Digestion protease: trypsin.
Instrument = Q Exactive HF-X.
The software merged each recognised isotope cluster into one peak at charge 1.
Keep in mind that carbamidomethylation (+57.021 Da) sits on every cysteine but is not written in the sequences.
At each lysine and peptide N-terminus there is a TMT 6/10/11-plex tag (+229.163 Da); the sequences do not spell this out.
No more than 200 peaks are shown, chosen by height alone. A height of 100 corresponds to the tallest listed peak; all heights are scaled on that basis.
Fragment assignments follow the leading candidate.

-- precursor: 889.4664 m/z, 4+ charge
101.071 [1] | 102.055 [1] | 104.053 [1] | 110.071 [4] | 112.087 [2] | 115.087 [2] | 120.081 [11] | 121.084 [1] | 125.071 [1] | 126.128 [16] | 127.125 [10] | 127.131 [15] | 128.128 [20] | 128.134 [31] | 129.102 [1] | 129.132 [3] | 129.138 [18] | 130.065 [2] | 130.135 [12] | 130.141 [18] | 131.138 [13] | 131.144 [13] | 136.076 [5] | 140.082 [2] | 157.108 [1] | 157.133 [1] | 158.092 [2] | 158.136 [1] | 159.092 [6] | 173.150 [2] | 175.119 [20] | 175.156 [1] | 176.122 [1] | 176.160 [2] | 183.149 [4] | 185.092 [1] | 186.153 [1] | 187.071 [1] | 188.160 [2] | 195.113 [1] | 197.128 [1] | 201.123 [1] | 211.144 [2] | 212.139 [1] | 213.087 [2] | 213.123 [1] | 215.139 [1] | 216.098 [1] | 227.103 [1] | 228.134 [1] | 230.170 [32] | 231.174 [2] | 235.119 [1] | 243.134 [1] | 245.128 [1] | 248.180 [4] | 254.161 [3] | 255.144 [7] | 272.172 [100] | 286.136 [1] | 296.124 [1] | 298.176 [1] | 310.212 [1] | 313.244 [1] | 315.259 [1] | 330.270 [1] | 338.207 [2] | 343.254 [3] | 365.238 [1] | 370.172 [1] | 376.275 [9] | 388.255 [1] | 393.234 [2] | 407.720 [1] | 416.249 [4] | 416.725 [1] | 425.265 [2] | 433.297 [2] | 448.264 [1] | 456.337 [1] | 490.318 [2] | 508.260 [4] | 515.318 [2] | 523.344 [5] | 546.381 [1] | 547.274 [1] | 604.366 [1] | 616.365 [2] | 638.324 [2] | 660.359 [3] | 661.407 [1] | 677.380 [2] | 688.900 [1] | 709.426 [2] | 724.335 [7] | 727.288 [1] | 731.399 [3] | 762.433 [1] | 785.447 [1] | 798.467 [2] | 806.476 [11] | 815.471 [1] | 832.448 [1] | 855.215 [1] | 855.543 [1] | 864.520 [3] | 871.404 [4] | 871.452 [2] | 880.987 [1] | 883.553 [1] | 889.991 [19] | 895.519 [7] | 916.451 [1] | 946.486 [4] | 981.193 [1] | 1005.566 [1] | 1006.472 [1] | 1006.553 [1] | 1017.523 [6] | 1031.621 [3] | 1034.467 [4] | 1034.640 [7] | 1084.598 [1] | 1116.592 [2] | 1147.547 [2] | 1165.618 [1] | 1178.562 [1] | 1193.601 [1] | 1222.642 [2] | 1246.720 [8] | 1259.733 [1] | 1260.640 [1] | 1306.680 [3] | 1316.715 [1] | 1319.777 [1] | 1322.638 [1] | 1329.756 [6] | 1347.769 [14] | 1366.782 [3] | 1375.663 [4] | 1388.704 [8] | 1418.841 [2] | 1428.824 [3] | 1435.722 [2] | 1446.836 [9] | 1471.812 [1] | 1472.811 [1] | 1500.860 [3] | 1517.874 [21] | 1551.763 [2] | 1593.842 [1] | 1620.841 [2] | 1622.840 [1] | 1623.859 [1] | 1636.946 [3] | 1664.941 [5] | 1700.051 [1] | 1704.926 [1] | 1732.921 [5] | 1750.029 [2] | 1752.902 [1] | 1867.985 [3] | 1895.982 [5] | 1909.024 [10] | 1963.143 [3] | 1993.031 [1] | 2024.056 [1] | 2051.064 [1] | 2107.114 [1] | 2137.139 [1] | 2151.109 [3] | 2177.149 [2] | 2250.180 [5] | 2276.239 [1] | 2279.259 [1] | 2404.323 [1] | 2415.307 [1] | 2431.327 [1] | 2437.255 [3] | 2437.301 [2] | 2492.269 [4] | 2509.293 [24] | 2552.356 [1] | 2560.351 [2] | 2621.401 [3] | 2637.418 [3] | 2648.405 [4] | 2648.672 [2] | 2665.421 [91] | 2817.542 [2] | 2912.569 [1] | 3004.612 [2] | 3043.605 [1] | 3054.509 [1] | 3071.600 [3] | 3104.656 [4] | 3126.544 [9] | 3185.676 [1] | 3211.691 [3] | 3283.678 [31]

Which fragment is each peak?
y1 175.119; y2 272.172; b1 393.234; b2 508.260; b4 724.335; b5 871.404; b6 1034.467; b7 1147.547; b8 1260.640; b9 1375.663; b10 1732.921; b11 1895.982; b12 1993.031; b14 2177.149; b15 2276.239; b21 3071.600; b23 3283.678; y1-H2O 157.108; y1-NH3 158.092; y2-H2O 254.161; y2-NH3 255.144; y3-NH3 370.172; b16-NH3 2415.307; a1 365.238; a6 1006.472; a10 1704.926; a11 1867.985; a21 3043.605; Imm-M 104.053; Imm-R-NH3 112.087; Imm-F 120.081; Imm-Y 136.076; tag ion 230.170; tag reporter 126.128; tag reporter 127.125; tag reporter 127.131; tag reporter 128.128; tag reporter 128.134; tag reporter 129.132; tag reporter 129.138; tag reporter 130.135; tag reporter 130.141; tag reporter 131.138; tag reporter 131.144; Imm-F isotope 121.084; y1 isotope 176.122; tag ion isotope 231.174

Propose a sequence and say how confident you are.
YDTDFYILDKYPLAVRPFYTMPDPR [99%]

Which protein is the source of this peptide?
Aspartate--tRNA ligase, cytoplasmic (DARS1, P14868), residues 384 to 408.

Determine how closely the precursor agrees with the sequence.
Compared with the calculated m/z (889.4663), the error amounts to +0.1 ppm.

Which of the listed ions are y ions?
y1 and y2.